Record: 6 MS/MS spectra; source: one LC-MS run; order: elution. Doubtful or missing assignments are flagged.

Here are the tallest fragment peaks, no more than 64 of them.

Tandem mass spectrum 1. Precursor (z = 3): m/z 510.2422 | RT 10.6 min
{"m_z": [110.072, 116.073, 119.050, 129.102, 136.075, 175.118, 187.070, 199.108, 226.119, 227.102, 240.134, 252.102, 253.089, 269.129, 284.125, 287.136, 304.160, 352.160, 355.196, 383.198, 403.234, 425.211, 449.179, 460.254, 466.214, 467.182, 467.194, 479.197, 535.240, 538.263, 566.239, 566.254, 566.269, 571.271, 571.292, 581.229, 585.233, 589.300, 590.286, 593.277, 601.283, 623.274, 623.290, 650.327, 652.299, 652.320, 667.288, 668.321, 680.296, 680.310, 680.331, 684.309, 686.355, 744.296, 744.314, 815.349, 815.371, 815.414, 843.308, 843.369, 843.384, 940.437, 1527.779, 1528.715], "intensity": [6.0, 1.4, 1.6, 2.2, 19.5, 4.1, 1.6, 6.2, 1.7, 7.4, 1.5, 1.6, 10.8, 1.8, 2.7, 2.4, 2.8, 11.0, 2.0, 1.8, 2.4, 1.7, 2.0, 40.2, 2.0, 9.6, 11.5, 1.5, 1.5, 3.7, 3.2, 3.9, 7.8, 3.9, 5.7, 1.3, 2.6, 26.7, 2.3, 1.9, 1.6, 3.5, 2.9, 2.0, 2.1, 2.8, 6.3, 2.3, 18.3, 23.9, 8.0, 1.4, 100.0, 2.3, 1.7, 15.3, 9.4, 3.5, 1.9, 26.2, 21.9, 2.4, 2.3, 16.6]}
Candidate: DVHDVGGYPEGVER
Reliability: confident, 99%
Elemental formula: C65H97N19O24
Protein: Xaa-Pro dipeptidase (PEPD, P12955)
Precursor neutral mass: 1527.705 Da
Fragment ions:
immonium H	110.072
immonium Y	136.075
y1	175.118
internal-PE-CO	199.108
internal-PE	227.102
internal-PEG	284.125
y2-NH3	287.136
y2	304.160
b3	352.160
y3	403.234
y7 2+	425.211
b4-H2O	449.179
y4	460.254
b4	467.194
b10 2+	535.240
a5	538.263
b5	566.254
y5-H2O	571.292
y5	589.300
b6	623.274
b7	680.296
y6	686.355
a8	815.371
b8	843.369
b9	940.437
precursor	1528.715

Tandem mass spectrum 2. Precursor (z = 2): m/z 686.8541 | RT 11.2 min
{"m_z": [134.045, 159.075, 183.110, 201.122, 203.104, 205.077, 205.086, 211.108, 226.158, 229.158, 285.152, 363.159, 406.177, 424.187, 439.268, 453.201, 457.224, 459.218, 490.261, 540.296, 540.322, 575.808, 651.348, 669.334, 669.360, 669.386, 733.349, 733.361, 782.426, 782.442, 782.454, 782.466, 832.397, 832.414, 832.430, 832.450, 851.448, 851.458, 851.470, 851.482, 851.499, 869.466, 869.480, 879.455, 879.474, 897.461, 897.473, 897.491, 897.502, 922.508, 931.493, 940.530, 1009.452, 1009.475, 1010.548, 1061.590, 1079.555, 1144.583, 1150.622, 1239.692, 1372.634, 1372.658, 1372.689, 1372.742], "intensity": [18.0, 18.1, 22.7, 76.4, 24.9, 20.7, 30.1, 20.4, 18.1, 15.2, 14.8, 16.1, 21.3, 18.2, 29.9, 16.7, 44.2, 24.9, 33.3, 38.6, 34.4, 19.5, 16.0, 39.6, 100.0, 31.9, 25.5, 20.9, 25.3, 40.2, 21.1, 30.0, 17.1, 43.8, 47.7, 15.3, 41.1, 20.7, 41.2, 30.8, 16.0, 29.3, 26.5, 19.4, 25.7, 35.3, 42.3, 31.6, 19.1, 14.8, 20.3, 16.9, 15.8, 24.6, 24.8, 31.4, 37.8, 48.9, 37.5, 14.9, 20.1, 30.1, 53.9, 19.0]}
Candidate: EVPKGGVTEISAAD
Reliability: leaning, 80%
Alternative assignments: EVPKGGTVEISAAD (doubtful, 10%)
These differ by one swap of neighbours.
Precursor neutral mass: 1371.694 Da
Fragment ions (best match):
y1	134.045
a2	201.122
y2	205.086
b2-H2O	211.108
internal-PKGGV	439.268
b11-H2O 2+	540.296
b12-H2O 2+	575.808
a9	869.480
b9-H2O	879.455
b9	897.473
b10	1010.548
b11-H2O	1079.555
y12	1144.583
b12-H2O	1150.622
precursor	1372.689

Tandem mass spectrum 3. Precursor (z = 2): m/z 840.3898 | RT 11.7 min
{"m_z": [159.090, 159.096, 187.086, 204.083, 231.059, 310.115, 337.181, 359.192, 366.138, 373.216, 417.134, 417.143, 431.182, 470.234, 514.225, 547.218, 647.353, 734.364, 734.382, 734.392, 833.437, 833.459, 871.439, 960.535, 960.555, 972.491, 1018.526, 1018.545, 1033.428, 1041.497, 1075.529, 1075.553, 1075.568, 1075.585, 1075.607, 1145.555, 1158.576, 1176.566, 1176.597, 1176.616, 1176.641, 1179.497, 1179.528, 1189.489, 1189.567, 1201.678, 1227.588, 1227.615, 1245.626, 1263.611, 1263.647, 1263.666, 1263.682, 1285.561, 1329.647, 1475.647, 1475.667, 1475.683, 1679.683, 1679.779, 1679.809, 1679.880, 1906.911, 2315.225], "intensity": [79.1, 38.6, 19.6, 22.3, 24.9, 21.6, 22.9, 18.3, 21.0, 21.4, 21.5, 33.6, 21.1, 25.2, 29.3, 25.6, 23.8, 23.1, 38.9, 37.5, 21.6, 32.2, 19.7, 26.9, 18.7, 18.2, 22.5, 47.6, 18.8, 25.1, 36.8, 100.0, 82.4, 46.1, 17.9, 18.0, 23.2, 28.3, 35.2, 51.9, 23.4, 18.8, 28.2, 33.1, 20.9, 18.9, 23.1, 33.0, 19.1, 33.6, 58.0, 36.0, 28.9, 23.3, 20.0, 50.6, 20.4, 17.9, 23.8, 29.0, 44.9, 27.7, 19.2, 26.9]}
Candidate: DDWSTGGQVSRASQVS
Reliability: confident, 99%
Elemental formula: C68H106N22O28
Protein: N-terminal kinase-like protein (SCYL1, Q96KG9)
Precursor neutral mass: 1678.765 Da
Fragment ions:
immonium W	159.090
b2	231.059
b3	417.143
y6	647.353
y7	734.382
y8	833.437
y10	1018.526
b10	1033.428
y11	1075.553
y12-H2O	1158.576
y12	1176.597
y13-H2O	1245.626
y13	1263.611
b14	1475.647

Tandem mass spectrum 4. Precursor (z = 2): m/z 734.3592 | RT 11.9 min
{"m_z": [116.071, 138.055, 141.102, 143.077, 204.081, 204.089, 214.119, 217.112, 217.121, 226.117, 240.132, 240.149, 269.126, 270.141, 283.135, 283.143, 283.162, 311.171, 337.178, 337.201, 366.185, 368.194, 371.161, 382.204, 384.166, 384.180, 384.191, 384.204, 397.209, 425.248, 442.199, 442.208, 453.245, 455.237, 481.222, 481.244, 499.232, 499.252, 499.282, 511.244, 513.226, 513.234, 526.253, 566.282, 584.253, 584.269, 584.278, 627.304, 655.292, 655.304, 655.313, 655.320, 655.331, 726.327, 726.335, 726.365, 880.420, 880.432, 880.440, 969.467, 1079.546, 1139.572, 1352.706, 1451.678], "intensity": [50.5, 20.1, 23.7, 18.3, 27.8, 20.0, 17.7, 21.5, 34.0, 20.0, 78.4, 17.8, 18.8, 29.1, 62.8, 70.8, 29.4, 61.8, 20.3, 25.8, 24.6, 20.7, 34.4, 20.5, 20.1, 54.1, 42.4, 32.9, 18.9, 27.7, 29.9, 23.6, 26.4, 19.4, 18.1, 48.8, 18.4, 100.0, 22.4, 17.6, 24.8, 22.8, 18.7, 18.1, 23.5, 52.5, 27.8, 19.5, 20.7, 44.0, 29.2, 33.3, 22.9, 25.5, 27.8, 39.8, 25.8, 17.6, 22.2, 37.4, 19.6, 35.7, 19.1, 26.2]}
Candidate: SDPAAAAAATAAPGQTP
Reliability: confident, 99%
Elemental formula: C61H98N18O24
Protein: Eukaryotic translation initiation factor 3 subunit F (EIF3F, O00303)
Precursor neutral mass: 1466.704 Da
Fragment ions:
y1	116.071
internal-AAA	214.119
y2	217.121
internal-PGQ	283.143
internal-PAAA	311.171
b4	371.161
y4-H2O	384.191
b5	442.199
internal-PAAAAA	453.245
y5-H2O	481.244
y5	499.252
b6	513.234
b7	584.269
b8	655.304
b9	726.335
b11-H2O	880.420
b12	969.467
y13-H2O	1079.546

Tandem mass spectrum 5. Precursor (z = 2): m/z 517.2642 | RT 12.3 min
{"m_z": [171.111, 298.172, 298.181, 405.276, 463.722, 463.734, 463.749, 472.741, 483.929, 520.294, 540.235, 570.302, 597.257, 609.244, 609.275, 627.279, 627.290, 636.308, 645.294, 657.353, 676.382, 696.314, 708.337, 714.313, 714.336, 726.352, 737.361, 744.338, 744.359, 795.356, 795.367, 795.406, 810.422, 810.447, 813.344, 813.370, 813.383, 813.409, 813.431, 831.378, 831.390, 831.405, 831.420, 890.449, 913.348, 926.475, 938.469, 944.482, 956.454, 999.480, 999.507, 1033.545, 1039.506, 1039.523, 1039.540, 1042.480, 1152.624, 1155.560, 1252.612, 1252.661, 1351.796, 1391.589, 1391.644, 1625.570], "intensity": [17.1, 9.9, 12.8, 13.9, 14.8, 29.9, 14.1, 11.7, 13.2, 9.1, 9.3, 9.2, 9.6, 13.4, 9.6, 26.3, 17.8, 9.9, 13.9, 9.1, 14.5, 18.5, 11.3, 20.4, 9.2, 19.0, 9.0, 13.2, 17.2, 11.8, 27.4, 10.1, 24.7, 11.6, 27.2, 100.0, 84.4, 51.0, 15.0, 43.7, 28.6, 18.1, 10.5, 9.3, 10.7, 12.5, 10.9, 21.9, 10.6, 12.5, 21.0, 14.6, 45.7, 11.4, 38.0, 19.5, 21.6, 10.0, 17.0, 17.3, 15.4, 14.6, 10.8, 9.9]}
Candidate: VAGEGSGSVSLA
Reliability: fairly confident, 90%
Elemental formula: C42H72N12O18
Protein: Tumor necrosis factor ligand superfamily member 9 (TNFSF9, P41273)
Precursor neutral mass: 1032.514 Da
Fragment ions:
b2	171.111
b7-H2O	540.235
b8-H2O	627.279
b8	645.294
b9-H2O	726.352
b9	744.359
b10-H2O	813.370
b10	831.390
b11-H2O	926.475
b11	944.482

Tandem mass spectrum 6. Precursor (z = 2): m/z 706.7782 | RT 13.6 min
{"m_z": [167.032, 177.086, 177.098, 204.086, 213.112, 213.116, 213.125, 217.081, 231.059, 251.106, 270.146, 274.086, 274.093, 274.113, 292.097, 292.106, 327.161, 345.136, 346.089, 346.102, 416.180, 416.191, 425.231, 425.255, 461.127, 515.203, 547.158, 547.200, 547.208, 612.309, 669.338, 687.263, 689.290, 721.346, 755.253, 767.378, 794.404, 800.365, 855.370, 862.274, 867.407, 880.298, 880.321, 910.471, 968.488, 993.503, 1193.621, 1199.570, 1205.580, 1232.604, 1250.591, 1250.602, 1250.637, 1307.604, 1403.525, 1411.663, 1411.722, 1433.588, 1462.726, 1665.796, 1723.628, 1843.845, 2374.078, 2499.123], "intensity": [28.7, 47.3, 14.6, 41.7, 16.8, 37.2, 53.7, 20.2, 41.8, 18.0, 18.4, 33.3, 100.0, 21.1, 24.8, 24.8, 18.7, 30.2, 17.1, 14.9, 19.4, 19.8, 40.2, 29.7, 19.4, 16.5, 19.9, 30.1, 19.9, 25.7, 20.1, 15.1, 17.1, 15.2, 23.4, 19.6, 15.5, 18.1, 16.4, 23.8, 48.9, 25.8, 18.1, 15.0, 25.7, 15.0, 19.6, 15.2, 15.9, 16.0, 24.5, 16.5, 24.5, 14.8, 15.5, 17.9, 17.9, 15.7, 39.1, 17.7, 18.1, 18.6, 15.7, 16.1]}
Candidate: DDDFDSNAVAGESA
Reliability: fairly confident, 90%
Elemental formula: C56H81N15O28
Protein: Importin-5 (IPO5, O00410)
Precursor neutral mass: 1411.542 Da
Fragment ions:
y2	177.086
b2	231.059
y4-H2O	345.136
b3	346.089
y5-H2O	416.180
b8-H2O	862.274
b8	880.298

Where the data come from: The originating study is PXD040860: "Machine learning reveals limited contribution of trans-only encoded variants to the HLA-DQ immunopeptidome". Sample organism: Homo sapiens. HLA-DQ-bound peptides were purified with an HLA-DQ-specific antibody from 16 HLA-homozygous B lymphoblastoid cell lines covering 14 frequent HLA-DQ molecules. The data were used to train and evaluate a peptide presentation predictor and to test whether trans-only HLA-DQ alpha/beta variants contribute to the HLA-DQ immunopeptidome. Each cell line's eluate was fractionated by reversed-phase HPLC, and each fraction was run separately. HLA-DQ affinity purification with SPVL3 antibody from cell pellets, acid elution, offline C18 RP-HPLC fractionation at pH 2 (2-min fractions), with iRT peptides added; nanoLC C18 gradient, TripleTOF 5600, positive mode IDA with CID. Recorded for this sample: run type: fraction series; strain: IHW09090; material: HLA-homozygous B lymphoblastoid cells; medium: RPMI with 15% fetal bovine serum and sodium pyruvate; extract: HLA-DQ-bound peptides (SPVL3 antibody affinity eluate); fraction: RP-HPLC fraction 17. Proteolytic digestion was not part of the sample preparation. Spectra were acquired on TripleTOF 5600.